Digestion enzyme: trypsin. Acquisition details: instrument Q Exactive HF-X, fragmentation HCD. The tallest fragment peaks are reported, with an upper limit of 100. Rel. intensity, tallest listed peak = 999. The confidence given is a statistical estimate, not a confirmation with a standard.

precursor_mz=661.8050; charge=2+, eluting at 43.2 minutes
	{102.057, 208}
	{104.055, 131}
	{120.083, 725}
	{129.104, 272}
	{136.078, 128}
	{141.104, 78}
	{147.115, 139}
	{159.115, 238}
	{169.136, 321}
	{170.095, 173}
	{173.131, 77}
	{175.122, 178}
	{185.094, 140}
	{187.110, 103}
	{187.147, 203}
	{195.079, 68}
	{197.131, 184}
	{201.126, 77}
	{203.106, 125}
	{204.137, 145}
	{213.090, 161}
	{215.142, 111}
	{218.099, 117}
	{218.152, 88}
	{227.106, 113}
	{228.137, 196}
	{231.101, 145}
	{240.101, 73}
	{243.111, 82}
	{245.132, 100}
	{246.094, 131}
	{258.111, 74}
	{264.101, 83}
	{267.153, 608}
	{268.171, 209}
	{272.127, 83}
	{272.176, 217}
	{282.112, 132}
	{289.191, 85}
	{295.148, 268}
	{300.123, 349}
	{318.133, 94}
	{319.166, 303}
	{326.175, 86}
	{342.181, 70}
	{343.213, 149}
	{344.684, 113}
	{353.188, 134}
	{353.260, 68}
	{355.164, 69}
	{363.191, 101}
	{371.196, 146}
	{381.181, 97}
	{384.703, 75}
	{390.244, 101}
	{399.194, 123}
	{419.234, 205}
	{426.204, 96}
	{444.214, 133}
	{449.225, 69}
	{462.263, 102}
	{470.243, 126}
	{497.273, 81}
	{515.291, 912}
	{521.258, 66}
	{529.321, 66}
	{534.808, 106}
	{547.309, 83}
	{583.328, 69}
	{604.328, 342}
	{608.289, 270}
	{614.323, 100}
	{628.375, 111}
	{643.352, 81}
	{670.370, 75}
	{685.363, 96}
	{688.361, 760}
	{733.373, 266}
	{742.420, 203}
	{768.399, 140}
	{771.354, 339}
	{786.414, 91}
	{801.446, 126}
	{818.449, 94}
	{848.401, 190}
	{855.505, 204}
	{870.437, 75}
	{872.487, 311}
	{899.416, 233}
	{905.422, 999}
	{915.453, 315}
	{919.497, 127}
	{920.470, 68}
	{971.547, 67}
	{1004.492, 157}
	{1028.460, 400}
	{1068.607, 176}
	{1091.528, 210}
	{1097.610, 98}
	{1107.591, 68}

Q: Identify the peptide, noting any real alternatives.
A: FFEQYSQMSR, 99%

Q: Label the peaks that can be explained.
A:
imm(E)	102.06
imm(M)	104.06
imm(F)	120.08
imm(Y)	136.08
y1	175.12
a2	267.15
b2	295.15
y4	521.26
y5	608.29
y6	771.35
y7	899.42
y8	1028.46

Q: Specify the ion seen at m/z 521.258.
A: You are looking at y4 at m/z 521.258, which corresponds to the last 4 residues (QMSR), charge 1+.

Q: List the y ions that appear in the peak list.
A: y1, y4, y5, y6, y7 and y8.

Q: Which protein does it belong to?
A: Class I SAM-dependent methyltransferase (RAK27_05880, A0AAW9K0X9, Carnobacterium maltaromaticum), residues 11 to 20.